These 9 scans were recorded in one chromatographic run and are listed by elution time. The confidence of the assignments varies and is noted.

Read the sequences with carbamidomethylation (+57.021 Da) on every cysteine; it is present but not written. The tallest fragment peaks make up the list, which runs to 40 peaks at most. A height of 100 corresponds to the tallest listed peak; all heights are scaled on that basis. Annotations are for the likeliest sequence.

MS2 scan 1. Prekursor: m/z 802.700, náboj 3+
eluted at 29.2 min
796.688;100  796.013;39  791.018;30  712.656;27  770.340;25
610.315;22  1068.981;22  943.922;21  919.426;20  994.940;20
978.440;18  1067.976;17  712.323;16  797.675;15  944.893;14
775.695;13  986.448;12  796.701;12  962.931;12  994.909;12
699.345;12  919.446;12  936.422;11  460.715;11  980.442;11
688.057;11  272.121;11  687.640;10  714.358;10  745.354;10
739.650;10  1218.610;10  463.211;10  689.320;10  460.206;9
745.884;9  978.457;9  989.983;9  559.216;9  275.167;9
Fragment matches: -
Suggested sequence: unidentified
Observed mass: 2405.078 Da

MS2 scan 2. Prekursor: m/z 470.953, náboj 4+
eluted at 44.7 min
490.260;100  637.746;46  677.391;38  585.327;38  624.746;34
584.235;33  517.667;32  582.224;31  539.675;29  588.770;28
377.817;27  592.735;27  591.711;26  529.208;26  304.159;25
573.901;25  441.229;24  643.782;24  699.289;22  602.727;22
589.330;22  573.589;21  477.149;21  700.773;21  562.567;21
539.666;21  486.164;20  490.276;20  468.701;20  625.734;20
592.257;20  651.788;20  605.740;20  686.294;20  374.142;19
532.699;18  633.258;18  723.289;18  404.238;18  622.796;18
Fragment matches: {"y2": 304.159, "y4": 490.260, "y5": 589.330}
Suggested sequence: VYMM(+15.99)PDGETITVSVER + a calcium ion in place of two protons (+37.947 Da) (site open)
Conf.: very low
Alternatives: VYM(+15.99)MPDGETITVSVER and a calcium ion in place of two protons (+37.947 Da), position not fixed by the fragments (very low)
Observed mass: 1879.783 Da

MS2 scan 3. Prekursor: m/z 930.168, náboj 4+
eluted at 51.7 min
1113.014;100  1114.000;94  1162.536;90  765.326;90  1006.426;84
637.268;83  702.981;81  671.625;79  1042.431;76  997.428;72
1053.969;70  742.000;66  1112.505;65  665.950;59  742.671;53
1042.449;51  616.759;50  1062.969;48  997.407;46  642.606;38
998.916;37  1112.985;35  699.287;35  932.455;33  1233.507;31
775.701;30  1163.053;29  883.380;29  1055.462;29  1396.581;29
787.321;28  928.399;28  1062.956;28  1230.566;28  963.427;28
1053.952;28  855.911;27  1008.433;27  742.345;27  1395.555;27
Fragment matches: {"y9^2": 616.759, "y5": 637.268, "b21^3": 742.000, "y6": 765.326, "y7": 928.399, "b19-18^2": 997.428, "b19^2": 1006.426, "y8": 1042.431, "b20-18^2": 1053.969, "b20^2": 1062.969, "b21^2": 1112.505, "b21^2+i": 1113.014, "y10": 1395.555}
Suggested sequence: MYFLTAHHCGM(+15.99)GTASTAASIVVYW(+3.99)NYQNSTCR
Conf.: very low
Alternatives: M(+15.99)YFLTAHHCGMGTASTAASIVVYW(+3.99)NYQNSTCR (very low)
Observed mass: 3716.643 Da

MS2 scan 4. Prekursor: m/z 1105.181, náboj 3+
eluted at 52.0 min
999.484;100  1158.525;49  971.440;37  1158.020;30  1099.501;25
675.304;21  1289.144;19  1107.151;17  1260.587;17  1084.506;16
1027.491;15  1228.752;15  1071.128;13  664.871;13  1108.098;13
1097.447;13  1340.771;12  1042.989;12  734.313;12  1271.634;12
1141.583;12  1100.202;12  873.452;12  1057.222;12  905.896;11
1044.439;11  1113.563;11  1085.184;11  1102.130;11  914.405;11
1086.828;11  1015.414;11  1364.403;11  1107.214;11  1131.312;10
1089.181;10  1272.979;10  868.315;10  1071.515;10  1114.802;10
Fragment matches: {"y5": 675.304, "b15-17^2": 905.896, "b15^2": 914.405, "y8": 999.484, "b17^2": 1027.491, "b9-17": 1044.439, "b18^2": 1084.506, "precursor-17^3": 1099.501, "b19^2": 1158.020, "b19^2+i": 1158.525, "y10": 1260.587}
Suggested sequence: ADNNFNKEQQNAFYE(+14.02)ILNM(+15.99)PNLNEEQR
Conf.: very low
Alternatives: ADNNFNK(+14.02)EQQNAFYEILNM(+15.99)PNLNEEQR (very low); ADNNFNKE(+14.02)QQNAFYEILNM(+15.99)PNLNEEQR (very low); AD(+14.02)NNFNKEQQNAFYEILNM(+15.99)PNLNEEQR (very low)
Observed mass: 3312.521 Da

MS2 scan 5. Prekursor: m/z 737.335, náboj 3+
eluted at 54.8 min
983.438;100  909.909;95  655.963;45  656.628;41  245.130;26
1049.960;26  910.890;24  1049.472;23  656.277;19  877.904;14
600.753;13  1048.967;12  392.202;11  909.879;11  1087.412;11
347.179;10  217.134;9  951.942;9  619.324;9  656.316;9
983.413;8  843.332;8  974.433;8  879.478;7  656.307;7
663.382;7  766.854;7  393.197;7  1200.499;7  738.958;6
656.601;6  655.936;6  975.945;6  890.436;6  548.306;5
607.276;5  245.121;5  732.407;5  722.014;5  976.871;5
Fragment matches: {"a2": 217.134, "b2": 245.130, "b3": 392.202, "y9^2": 600.753, "int PVEHGV": 619.324, "y16^3": 655.963, "y6": 843.332, "y15-64^2": 877.904, "y15^2": 909.909, "y16-18^2": 974.433, "y16^2": 983.438, "y17^2": 1048.967, "y17^2+i": 1049.472, "y8": 1087.412, "y9": 1200.499}
Suggested sequence: LMFPVEHGVIEDW(+31.99)M(+15.99)AMEK
Conf.: very low
Alternatives: LMFPVEHGVIEDW(+31.99)MAM(+15.99)EK (very low); LMFPVEHGVIEDWM(+15.99)AM(+31.99)EK (very low)
Observed mass: 2208.983 Da

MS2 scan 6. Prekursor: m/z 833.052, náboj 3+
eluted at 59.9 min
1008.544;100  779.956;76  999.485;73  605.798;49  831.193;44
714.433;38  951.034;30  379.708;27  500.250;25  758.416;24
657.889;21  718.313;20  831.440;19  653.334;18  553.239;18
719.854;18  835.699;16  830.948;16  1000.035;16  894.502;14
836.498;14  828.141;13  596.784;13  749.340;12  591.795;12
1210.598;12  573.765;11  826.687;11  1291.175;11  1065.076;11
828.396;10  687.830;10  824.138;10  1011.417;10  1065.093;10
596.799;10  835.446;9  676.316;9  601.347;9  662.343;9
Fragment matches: {"y8^2": 500.250, "b5-18": 553.239, "y9^2": 573.765, "b6": 718.313, "y8": 999.485}
Suggested sequence: EQQNAFYEILNM(+15.99)PNLNEEQR picked at isotope +1
Conf.: low
Alternatives: EQQNAFYEILN(+0.98)M(+15.99)PNLNEEQR (very low)
Observed mass: 2496.134 Da (M+1 peak)

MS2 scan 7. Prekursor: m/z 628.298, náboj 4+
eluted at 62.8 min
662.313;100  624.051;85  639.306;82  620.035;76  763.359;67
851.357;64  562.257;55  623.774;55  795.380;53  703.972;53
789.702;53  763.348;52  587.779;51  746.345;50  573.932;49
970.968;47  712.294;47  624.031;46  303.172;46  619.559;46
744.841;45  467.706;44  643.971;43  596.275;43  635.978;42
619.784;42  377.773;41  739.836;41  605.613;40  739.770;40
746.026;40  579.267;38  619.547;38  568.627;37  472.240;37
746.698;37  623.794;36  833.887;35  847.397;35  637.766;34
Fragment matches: -
Suggested sequence: unknown
Observed mass: 2509.163 Da

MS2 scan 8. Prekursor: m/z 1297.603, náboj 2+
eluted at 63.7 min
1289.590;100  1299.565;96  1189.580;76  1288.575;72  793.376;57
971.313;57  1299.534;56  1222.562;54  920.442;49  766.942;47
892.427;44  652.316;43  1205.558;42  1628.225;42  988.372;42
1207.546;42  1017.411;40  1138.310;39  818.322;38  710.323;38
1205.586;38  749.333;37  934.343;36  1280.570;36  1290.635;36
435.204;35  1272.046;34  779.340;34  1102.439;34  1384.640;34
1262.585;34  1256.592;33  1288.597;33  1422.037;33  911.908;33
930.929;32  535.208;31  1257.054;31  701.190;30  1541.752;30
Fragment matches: -
Suggested sequence: no peptide assigned
Observed mass: 2593.191 Da

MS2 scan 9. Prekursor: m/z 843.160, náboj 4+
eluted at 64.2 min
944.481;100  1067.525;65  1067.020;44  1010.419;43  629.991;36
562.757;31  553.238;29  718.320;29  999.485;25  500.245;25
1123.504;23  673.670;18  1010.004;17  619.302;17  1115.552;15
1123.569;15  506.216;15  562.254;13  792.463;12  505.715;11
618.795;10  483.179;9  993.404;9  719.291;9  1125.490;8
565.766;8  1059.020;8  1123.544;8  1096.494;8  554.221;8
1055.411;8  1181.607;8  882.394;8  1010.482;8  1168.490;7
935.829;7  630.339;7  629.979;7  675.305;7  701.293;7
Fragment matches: {"b4-17": 483.179, "b5-18": 553.238, "b5-17": 554.221, "y16^3": 629.991, "y17^3": 673.670, "b6-17": 701.293, "b6": 718.320, "y7": 792.463, "y16^2": 944.481, "b8-17": 993.404, "y17^2": 1010.004, "b8": 1010.419, "y18^2": 1067.020, "y18^2+i": 1067.525, "b9": 1123.504, "precursor^3": 1123.544, "y19^2": 1123.569}
Suggested sequence: EQQNAFYEILNMPNLNEEQ(+0.98)RNGFIQSLK picked at isotope +1
Conf.: low
Alternatives: EQQNAFYEILN(+0.98)MPNLNEEQRN(+0.98)GFIQSLK (very low)
Observed mass: 3368.611 Da (M+1 peak)

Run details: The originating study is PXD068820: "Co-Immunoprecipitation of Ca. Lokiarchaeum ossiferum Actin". Organism: Candidatus Lokiarchaeum ossiferum. Sample details: material: formaldehyde-crosslinked cell lysate; treatment: anti-Lokiactin antibody pull-down; extract: immunoprecipitation, on-bead digest. Enzyme used for proteolysis: trypsin. The experiment used timsTOF HT as its mass spectrometer.